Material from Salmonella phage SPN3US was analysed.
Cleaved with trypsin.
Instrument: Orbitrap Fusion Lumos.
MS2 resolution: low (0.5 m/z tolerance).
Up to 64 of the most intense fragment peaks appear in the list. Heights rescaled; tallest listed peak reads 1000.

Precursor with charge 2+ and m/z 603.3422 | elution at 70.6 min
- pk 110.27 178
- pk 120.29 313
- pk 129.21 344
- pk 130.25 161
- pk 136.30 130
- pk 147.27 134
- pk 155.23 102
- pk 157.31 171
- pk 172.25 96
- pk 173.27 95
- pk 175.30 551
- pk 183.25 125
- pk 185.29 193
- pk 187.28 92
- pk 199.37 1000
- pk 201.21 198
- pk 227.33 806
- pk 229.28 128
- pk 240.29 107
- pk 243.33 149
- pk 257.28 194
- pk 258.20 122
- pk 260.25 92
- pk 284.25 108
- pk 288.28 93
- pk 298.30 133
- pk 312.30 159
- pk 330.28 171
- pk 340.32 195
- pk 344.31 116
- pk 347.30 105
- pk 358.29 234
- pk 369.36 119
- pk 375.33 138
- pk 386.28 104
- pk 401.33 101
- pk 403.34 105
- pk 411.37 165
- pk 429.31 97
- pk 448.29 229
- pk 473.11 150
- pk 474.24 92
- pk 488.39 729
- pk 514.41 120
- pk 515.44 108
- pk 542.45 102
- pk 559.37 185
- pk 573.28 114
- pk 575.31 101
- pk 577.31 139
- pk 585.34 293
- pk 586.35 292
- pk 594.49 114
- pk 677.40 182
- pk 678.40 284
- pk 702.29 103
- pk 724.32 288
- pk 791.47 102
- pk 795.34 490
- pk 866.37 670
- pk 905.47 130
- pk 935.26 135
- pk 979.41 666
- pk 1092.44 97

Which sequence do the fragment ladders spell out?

Precursor (2+) at m/z 603.3422: neutral mass 1204.670 Da.

y series, C-terminal residue first, counted from water plus a proton (19.018):
y1 147.27: +128.25 = K/Q
y3 347.30: +200.03 = a gap that could be A + E, or L/I + S, or T + V
y4 448.29: +100.99 = T
y5 577.31: +129.02 = E
y6 724.32: +147.01 = F
y7 795.34: +71.02 = A
y8 866.37: +71.03 = A
y9 979.41: +113.04 = L/I
y10 1092.44: +113.03 = L/I
End of the y ladder to MH+: 113.24 = L/I

b series, reading in from the N-terminus, initial value a proton (1.007):
b2 227.33: +226.32 = a gap that could be E + P, or L/I + L/I
b3 340.32: +112.99 = L/I
b4 411.37: +71.05 = A

From these steps alone: LLLAAFET{200.03}(K/Q). Mass does not tell L from I, so L stands for either.

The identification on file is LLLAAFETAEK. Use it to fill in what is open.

200.03 = AE (calculated 200.080)
Peptide mass: 1204.670 Da (calculated).

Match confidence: 99%
Peak identities: 120.29 -> Imm-F; 129.21 -> y1-H2O+; 147.27 -> y1+; 199.37 -> a2+; 227.33 -> b2+; 312.30 -> a3+; 340.32 -> b3+; 347.30 -> y3+; 411.37 -> b4+; 448.29 -> y4+; 577.31 -> y5+; 594.49 -> prec-H2O++; 724.32 -> y6+; 795.34 -> y7+; 866.37 -> y8+; 979.41 -> y9+; 1092.44 -> y10+